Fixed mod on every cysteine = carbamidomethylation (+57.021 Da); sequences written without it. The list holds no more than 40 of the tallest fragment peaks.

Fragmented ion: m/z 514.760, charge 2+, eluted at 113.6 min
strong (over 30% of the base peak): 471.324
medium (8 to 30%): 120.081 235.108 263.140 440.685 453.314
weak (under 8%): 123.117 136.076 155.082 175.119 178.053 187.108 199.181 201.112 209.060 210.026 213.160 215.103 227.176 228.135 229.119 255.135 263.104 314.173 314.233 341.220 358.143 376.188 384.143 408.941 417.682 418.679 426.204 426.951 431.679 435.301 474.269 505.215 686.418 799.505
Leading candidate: not identified

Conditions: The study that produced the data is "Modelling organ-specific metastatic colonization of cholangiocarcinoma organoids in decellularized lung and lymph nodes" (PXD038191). The sample was sourced from Homo sapiens. Sample conditions: material: decellularized lung tissue. Digestion of the proteins employed trypsin. Instrument = Orbitrap Fusion Lumos; fragmentation = HCD.